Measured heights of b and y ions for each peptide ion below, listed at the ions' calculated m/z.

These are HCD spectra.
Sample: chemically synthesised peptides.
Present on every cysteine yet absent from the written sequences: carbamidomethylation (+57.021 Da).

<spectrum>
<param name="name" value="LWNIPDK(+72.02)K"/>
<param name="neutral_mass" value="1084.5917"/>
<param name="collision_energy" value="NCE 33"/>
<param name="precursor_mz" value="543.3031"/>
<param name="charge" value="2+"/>
<mz>972.515 786.436 672.393 559.309 462.256 414.214 347.229 300.171 147.113</mz>
<intensity>45 335 128 1000 39 180 376 325 106</intensity>
<ion>"y7" "y6" "y5" "y4" "y3" "b3" "y2" "b2" "y1"</ion>
</spectrum>

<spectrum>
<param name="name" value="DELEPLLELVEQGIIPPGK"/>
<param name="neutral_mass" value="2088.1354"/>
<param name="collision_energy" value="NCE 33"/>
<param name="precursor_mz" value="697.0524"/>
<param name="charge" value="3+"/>
<mz>1151.619 1052.551 939.467 810.424 809.488 681.429 624.408 511.324 487.203 398.240 358.161 341.218 301.187 256.166 245.077 204.134 147.113</mz>
<intensity>48 45 56 55 50 59 43 57 34 1000 113 81 188 45 367 33 130</intensity>
<ion>"b10" "b9" "b8" "b7" "y8" "y7" "y6" "y5" "b4" "y4" "b3" "y7++" "y3" "y5++" "b2" "y2" "y1"</ion>
</spectrum>

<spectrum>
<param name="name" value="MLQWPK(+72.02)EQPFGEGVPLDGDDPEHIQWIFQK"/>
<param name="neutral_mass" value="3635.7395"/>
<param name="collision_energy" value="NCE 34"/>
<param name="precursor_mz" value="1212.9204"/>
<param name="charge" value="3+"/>
<mz>1937.939 1612.775 1440.727 1325.700 1214.084 1113.540 1099.605 985.481 969.473 962.546 849.462 806.891 721.403 663.354 656.323 559.270 535.324 422.240 373.190 275.171 245.132 147.113</mz>
<intensity>191 113 117 373 174 125 102 142 179 105 155 77 137 77 51 215 142 417 1000 102 338 123</intensity>
<ion>"y16" "y13" "y11" "y10" "y21++" "b8" "y8" "b7" "y16++" "y7" "y6" "y13++" "y5" "y10++" "b5" "b4" "y4" "y3" "b3" "y2" "b2" "y1"</ion>
</spectrum>

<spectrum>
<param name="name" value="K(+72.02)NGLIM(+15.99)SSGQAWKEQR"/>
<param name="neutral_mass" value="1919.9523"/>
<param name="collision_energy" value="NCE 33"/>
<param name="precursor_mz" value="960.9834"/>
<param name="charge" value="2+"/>
<mz>1361.652 598.356 485.272 432.220 372.188 315.166 303.178 175.119</mz>
<intensity>24 476 851 83 1000 430 127 156</intensity>
<ion>"b12" "b5" "b4" "y3" "b3" "b2" "y2" "y1"</ion>
</spectrum>

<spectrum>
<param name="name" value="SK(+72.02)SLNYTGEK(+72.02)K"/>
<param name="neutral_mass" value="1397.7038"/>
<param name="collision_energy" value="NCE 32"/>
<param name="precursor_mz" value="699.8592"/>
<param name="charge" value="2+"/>
<mz>1311.679 1111.563 1024.531 911.447 866.425 797.404 634.341 556.285 533.293 476.271 383.193 375.187 347.229 288.155 147.113</mz>
<intensity>17 752 261 484 44 209 420 29 251 86 17 804 375 1000 586</intensity>
<ion>"y10" "y9" "y8" "y7" "b7" "y6" "y5" "y9++" "y4" "y3" "b6++" "b3" "y2" "b2" "y1"</ion>
</spectrum>

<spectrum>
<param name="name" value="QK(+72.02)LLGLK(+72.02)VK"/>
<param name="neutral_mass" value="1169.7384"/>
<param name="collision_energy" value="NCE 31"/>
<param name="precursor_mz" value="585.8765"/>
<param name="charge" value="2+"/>
<mz>1042.687 925.572 842.571 729.487 616.403 612.372 559.381 521.847 446.297 442.266 329.182 246.181 147.113</mz>
<intensity>82 18 796 874 1000 31 120 30 418 68 435 284 491</intensity>
<ion>"y8" "b7" "y7" "y6" "y5" "b5" "y4" "y8++" "y3" "b3" "b2" "y2" "y1"</ion>
</spectrum>

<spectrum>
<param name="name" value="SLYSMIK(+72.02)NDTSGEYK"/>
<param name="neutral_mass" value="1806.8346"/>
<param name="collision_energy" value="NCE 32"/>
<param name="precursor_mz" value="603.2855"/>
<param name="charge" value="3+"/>
<mz>1444.662 1357.630 1226.590 1113.506 913.390 804.367 799.347 695.343 685.319 684.320 613.799 583.272 582.259 557.257 496.240 457.199 451.219 439.219 364.187 310.176 201.123 147.113</mz>
<intensity>30 44 97 438 890 102 601 201 110 724 182 693 189 315 333 23 195 62 234 640 1000 414</intensity>
<ion>"y12" "y11" "y10" "y9" "y8" "y13++" "y7" "b6" "b12++" "y6" "y10++" "y5" "b5" "y9++" "y4" "y8++" "b4" "y3" "b3" "y2" "b2" "y1"</ion>
</spectrum>